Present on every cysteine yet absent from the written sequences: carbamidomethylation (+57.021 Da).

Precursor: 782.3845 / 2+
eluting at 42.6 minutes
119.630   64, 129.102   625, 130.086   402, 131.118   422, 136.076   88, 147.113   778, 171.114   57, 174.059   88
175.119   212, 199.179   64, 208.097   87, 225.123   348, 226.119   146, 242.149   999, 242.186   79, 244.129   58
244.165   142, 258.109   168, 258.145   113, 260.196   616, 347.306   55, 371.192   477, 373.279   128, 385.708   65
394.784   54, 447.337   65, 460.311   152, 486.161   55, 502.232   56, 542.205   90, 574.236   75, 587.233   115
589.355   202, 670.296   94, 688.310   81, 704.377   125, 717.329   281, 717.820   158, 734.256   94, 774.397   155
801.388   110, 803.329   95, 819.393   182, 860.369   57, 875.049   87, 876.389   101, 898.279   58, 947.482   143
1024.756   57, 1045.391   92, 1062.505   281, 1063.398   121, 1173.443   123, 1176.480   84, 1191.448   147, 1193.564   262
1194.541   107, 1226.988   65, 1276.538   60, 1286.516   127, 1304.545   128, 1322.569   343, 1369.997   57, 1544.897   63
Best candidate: LQEMDKDDESLIK 0.99
Mods: none; Molecular formula: C65H110N16O26S; Precursor mass error: +3.0 ppm; Explained intensity: 54%; Bond coverage: 9 of 12; From protein: Rho GDP-dissociation inhibitor 2 (ARHGDIB, P52566); Residues: 35-47; Order not shown by the fragments: L1-Q2, D5-D7
Ions assigned:
y1 +K: 147.113
y2 +I: 260.196
y3 +L: 373.279
y4 +S: 460.311
y5 +E: 589.355
y6 +D: 704.377
y10: 1193.564
b2 +LQ: 242.149
b3 +E: 371.192
b4 +M: 502.232
y1-H2O: 129.102
y1-NH3: 130.086
y2-H2O: 242.186
y7-H2O: 801.388
y12-NH3^2+: 717.329
b2-NH3: 225.123
b10-H2O^2+: 587.233
internal DK: 244.129
internal QE: 258.109

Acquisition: The biological material was derived from Homo sapiens. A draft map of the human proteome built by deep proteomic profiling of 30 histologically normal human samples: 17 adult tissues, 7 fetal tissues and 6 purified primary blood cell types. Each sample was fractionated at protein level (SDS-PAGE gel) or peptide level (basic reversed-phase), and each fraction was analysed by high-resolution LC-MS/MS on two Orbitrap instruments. The sample: clinical group: histologically normal; time: adult; material: CD8+ T cells; extract: basic reversed-phase peptide fractionation; method: basic reversed-phase fractionation, LTQ Orbitrap Elite; fraction: 16. Fragmented using HCD.